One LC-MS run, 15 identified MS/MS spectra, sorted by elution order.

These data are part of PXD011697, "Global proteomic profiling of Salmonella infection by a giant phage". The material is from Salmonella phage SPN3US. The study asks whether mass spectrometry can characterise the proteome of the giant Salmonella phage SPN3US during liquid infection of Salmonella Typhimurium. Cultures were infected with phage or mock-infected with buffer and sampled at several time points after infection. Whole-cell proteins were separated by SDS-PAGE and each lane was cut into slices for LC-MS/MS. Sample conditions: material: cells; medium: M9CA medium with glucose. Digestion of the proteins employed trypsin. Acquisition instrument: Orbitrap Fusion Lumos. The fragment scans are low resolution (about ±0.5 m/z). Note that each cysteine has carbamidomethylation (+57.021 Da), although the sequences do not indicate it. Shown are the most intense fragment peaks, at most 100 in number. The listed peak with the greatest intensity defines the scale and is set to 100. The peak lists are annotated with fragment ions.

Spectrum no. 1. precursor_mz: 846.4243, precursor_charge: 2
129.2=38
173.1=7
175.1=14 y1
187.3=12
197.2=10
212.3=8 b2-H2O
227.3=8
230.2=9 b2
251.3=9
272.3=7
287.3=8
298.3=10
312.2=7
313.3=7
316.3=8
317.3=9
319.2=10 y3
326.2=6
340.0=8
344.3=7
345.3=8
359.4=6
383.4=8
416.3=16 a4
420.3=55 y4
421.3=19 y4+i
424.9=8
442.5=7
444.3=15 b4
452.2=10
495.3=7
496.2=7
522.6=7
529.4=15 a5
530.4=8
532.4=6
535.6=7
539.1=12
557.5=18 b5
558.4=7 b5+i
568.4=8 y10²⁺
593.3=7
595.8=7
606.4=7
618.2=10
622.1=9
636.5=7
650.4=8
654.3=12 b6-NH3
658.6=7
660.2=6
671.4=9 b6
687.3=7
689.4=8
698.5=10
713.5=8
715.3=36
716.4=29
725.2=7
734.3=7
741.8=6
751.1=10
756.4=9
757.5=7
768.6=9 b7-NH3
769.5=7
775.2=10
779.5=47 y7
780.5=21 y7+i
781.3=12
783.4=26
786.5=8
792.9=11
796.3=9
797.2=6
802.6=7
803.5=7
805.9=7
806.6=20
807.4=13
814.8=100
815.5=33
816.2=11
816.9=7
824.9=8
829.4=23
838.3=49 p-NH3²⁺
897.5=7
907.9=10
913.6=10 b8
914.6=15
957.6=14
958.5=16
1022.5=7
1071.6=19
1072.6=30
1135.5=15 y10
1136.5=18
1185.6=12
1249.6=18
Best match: KTTLLNNQPM(+15.99)DTGSR (confidence 0.99)

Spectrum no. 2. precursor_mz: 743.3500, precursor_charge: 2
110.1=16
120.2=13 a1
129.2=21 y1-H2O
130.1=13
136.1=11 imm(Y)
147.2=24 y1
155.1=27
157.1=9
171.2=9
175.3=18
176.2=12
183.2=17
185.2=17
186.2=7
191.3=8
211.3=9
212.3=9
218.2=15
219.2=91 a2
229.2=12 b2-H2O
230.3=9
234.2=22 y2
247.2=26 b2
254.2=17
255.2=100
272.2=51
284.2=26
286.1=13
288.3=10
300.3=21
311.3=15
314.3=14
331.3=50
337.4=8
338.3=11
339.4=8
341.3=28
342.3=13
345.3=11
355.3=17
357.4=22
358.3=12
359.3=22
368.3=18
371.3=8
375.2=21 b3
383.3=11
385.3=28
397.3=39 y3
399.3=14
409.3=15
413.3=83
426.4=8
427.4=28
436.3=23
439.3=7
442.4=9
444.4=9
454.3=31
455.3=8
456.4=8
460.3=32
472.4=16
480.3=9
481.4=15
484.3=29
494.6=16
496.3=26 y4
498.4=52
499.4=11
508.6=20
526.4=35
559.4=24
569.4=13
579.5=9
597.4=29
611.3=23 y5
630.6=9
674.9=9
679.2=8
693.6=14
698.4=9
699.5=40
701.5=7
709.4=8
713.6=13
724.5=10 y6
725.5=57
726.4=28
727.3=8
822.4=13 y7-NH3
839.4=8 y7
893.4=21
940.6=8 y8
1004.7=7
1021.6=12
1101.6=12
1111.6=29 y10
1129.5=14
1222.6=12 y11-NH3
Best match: M(+15.99)VQGNTDLDVYSK (confidence 0.99)

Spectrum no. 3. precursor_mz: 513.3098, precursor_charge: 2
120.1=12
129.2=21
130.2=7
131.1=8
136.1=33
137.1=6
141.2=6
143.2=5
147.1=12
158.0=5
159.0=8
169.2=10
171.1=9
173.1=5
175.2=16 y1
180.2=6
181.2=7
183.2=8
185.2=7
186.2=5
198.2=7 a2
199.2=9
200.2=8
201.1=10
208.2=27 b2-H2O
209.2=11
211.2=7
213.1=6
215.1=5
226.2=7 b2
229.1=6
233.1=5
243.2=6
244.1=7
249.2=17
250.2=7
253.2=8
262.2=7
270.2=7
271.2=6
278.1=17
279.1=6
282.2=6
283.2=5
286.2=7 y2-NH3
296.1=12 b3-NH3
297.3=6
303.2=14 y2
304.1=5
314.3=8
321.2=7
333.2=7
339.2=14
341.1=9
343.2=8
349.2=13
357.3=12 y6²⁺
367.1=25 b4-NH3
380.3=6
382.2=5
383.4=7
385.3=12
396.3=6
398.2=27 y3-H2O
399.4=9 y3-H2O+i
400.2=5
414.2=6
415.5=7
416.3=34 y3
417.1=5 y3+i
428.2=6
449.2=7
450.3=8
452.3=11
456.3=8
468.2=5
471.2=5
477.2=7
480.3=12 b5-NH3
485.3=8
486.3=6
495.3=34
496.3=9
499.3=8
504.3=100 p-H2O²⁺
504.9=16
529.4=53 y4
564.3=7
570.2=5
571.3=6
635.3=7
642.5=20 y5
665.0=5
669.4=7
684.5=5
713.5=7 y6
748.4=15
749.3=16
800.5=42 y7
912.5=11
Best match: QPSAIILQR (confidence 0.99)

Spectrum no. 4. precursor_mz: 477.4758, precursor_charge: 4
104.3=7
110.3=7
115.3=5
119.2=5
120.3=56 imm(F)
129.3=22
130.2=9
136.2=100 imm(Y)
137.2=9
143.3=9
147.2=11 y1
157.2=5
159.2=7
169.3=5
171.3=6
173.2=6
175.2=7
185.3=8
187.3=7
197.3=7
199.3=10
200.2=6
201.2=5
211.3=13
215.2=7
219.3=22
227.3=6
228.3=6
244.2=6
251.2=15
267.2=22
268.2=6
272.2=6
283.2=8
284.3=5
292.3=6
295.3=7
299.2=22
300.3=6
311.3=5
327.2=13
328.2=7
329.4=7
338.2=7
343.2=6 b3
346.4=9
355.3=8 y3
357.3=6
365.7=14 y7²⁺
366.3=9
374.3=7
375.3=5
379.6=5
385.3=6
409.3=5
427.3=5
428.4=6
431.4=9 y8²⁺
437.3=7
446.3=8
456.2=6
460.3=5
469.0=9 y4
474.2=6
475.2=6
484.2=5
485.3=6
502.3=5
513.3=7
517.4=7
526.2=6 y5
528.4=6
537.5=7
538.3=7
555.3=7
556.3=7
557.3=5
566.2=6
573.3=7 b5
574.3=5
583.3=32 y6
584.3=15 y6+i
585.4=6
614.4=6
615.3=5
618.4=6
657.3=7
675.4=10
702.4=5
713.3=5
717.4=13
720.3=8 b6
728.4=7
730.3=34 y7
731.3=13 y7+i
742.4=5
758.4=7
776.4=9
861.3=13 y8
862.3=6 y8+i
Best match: VKDETFYYMFGGNHAK (confidence 0.99)

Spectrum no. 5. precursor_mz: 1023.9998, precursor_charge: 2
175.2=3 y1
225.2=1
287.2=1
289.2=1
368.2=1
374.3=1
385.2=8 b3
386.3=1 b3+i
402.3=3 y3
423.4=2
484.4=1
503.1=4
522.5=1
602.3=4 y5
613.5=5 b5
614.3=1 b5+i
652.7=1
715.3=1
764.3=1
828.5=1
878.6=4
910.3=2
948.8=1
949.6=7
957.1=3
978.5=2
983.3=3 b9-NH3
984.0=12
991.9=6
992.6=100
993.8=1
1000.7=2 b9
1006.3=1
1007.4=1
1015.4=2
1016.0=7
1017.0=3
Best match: RIDVEGSNEM(+15.99)GQLAENLR (confidence 0.90)

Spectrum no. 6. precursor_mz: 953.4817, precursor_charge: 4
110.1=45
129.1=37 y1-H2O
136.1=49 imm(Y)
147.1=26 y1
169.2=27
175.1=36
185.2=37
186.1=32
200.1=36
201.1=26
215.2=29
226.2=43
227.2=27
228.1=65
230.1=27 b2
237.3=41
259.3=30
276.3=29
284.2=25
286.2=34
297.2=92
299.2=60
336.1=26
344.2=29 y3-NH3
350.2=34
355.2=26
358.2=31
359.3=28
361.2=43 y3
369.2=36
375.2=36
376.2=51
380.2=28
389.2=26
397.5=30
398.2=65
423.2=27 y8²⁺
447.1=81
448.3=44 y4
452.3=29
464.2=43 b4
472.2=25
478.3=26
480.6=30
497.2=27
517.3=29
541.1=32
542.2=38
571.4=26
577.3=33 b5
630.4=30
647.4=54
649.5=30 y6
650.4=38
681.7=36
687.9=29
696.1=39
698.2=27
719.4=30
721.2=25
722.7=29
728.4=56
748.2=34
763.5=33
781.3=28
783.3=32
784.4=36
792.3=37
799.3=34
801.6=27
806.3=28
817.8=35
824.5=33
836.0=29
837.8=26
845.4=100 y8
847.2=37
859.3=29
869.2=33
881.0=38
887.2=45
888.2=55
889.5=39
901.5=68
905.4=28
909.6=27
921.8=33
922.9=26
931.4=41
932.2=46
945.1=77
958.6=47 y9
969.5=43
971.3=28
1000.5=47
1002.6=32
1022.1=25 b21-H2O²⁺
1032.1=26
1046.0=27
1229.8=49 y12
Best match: QTYALPPRPDLSGGM(+15.99)GSASSAPAQPQGDVLPVSNSTLK (confidence 0.90)

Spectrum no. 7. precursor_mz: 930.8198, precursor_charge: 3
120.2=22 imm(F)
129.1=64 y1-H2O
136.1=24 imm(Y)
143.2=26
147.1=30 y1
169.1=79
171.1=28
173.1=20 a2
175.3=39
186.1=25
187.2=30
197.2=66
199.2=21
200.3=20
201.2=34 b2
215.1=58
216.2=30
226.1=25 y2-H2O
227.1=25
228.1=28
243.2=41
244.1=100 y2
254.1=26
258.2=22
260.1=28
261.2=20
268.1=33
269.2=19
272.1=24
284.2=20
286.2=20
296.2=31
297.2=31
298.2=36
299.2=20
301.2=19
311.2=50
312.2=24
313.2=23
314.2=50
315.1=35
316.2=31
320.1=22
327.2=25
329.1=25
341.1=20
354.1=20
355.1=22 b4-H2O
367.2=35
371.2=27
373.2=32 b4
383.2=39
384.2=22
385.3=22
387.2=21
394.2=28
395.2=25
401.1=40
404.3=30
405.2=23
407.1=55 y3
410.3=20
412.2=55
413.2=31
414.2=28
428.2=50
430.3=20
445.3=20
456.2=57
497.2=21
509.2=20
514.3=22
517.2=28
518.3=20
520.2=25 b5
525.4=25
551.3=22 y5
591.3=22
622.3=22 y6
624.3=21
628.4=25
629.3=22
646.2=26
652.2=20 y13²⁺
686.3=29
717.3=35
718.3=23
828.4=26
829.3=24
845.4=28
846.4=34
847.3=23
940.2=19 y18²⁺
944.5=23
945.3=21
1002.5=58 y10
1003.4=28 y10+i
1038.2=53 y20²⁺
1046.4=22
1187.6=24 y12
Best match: LSDGM(+15.99)PVPVNTLTFDGKPVALAGSYPK (confidence 0.99)

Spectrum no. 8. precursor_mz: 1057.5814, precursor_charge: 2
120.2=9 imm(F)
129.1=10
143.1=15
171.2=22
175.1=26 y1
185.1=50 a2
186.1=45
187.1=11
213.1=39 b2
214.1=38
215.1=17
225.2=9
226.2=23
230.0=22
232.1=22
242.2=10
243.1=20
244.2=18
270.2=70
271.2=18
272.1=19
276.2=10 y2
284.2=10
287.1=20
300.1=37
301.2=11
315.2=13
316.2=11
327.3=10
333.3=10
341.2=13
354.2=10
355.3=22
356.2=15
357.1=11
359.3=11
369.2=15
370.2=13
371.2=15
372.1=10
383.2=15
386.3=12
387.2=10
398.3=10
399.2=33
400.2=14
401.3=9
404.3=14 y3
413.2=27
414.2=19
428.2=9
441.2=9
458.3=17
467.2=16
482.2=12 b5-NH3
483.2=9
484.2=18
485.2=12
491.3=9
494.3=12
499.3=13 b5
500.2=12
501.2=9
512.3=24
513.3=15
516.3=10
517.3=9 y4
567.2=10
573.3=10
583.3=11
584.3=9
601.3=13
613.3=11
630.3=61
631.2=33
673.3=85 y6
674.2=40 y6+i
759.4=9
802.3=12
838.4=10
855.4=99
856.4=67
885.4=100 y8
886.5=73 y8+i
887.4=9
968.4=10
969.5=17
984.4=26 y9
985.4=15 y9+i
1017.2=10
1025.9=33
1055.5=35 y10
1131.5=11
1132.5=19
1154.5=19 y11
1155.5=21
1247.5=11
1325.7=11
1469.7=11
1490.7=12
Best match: VLTQGFGSGLVAVPDGVIQTR (confidence 0.98)

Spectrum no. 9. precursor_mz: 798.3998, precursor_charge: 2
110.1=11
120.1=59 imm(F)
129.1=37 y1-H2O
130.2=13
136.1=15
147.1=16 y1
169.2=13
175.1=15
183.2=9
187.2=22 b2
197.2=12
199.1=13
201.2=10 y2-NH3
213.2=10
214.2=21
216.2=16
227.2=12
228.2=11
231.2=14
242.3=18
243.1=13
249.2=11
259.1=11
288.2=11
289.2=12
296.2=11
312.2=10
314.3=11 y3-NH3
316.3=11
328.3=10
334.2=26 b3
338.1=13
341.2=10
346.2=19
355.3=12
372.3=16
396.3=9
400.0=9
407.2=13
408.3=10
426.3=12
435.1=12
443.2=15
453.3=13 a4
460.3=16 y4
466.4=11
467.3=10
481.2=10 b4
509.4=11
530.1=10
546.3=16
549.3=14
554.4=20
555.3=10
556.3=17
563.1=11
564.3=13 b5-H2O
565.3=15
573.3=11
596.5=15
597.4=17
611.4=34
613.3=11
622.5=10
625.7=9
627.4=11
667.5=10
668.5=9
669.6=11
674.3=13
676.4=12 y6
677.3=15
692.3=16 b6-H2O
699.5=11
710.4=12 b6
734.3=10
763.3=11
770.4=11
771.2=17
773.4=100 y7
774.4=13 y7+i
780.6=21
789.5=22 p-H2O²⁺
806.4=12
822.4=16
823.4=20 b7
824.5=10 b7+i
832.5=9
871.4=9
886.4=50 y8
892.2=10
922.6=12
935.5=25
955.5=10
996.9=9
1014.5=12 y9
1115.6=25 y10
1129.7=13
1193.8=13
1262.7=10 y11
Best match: EGFFTQLPTDELAK (confidence 0.99)

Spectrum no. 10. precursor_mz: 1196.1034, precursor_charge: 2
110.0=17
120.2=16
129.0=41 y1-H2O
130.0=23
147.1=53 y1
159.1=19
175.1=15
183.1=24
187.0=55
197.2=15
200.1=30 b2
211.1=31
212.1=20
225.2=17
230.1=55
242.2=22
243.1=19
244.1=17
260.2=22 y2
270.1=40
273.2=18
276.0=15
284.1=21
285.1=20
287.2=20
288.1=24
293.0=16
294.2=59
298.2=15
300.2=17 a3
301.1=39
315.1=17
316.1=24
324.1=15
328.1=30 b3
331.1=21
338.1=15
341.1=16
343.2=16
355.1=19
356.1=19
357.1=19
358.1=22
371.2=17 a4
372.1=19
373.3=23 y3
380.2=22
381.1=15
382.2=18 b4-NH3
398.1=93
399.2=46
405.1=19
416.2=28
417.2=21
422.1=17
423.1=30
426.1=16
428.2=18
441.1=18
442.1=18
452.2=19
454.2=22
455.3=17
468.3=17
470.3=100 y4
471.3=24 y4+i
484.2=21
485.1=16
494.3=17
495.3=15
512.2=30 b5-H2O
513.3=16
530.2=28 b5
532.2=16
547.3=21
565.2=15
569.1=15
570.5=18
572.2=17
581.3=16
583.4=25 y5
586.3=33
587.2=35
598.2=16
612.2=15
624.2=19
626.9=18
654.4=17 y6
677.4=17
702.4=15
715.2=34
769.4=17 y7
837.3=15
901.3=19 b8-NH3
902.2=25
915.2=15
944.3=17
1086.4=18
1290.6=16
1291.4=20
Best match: AQQAMQLM(+15.99)QEGNYIDALPLLK (confidence 0.99)

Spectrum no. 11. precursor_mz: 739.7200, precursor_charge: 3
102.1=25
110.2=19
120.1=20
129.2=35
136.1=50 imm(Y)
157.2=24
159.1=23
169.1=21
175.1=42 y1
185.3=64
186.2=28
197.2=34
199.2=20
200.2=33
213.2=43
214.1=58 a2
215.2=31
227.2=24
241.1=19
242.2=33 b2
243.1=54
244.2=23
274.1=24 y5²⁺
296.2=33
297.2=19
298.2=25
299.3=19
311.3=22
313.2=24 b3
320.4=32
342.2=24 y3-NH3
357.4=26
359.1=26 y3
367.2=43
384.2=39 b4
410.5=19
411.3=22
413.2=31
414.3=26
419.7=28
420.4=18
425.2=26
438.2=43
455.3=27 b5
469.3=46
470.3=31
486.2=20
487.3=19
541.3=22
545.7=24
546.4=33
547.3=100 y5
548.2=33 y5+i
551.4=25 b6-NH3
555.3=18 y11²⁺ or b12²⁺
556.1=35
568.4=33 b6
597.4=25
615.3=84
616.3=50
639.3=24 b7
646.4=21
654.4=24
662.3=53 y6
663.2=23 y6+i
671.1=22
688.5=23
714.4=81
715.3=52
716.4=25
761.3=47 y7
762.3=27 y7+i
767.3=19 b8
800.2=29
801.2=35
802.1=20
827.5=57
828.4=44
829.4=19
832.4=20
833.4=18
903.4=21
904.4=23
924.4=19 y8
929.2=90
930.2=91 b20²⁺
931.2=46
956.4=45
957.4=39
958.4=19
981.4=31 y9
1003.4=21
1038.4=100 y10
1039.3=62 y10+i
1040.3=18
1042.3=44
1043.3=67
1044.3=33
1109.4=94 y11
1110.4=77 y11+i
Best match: QIAAALAQAGNVAGGYVDGMLAR (confidence 0.99)

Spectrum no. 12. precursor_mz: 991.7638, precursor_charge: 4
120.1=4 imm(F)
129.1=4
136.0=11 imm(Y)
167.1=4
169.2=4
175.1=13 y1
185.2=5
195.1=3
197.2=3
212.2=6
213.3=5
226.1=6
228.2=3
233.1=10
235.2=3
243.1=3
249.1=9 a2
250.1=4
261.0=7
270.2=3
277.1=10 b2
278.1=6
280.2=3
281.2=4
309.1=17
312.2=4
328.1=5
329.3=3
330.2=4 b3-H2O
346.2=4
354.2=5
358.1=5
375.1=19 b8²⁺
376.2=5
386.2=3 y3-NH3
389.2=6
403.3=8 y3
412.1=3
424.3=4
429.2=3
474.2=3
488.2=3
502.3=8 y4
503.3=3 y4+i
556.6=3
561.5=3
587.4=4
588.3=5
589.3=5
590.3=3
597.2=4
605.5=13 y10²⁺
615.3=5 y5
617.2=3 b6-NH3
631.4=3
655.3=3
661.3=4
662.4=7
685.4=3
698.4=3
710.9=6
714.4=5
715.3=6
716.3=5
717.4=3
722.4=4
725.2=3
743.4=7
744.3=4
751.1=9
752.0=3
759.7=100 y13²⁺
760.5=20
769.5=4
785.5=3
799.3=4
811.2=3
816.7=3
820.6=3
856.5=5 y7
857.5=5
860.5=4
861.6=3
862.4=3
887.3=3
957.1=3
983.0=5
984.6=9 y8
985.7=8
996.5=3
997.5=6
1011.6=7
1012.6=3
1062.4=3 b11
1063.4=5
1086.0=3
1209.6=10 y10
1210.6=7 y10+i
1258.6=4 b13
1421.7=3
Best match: IYAGNDGGENAPVVKPTFIEPYNPPNPQQIQIVLDR (confidence 0.90)

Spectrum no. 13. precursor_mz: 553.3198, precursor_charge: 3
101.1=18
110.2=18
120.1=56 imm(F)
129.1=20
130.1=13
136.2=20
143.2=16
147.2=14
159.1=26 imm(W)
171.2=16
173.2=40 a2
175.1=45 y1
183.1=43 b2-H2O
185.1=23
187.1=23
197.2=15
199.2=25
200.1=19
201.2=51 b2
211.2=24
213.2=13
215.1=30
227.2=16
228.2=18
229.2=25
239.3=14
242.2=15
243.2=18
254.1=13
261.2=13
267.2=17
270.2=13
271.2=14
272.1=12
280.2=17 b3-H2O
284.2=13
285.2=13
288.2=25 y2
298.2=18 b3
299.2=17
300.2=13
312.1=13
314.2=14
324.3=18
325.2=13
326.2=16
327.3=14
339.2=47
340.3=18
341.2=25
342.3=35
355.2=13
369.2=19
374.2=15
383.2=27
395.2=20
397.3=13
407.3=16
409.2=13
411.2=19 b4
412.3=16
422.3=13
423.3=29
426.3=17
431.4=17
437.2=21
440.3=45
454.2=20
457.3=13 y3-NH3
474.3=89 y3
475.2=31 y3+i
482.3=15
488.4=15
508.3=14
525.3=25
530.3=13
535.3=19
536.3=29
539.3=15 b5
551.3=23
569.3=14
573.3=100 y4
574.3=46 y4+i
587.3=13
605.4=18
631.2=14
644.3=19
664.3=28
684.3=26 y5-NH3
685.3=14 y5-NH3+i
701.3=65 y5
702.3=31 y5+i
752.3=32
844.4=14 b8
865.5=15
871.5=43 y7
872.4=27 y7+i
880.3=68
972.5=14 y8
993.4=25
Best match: LSPIQFTGLQVWLR (confidence 0.99)

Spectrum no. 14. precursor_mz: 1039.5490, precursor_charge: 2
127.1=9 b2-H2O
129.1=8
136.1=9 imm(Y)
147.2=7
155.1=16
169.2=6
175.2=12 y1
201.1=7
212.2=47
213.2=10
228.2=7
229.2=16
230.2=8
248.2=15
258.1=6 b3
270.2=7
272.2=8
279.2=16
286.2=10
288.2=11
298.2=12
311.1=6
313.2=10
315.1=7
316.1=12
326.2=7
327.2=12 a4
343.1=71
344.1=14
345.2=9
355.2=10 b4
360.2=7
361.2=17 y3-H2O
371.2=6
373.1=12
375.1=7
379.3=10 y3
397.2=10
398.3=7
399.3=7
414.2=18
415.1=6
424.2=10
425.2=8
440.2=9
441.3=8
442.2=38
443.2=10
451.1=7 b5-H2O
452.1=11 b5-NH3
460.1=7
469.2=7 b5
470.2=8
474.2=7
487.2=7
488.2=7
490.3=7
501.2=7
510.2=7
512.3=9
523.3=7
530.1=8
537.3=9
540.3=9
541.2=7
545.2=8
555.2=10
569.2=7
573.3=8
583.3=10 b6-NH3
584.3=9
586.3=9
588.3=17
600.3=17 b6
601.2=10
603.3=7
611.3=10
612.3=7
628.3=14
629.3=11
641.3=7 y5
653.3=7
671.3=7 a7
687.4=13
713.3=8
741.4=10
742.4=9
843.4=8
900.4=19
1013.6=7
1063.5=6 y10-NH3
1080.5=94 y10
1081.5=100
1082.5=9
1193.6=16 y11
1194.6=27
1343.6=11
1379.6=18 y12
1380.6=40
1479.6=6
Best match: SGIPNMVWLPATGIYVGFR (confidence 0.99)

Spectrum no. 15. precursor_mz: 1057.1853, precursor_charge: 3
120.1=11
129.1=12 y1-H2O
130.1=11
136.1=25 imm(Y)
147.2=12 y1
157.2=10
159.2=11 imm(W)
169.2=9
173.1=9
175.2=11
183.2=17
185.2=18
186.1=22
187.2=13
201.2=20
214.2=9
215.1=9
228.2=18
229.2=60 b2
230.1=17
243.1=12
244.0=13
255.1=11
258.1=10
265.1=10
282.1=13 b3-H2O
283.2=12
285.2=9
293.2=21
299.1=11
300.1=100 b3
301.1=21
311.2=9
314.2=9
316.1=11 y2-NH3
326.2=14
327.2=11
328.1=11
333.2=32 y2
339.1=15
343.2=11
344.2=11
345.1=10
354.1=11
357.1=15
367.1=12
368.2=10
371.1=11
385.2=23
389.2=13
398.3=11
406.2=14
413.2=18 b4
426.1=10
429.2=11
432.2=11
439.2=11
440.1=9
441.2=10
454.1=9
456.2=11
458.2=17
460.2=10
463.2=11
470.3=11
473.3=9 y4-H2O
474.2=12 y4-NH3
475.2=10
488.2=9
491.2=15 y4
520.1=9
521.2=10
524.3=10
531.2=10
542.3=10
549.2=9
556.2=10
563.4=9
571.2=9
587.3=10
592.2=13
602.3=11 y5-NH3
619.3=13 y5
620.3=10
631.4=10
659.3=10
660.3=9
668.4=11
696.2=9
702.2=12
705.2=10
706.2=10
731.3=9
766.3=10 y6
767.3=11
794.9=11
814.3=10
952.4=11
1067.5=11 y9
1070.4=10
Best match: LDALYELNVMEQVYNLGHSTIM(+15.99)QSAWK (confidence 0.98)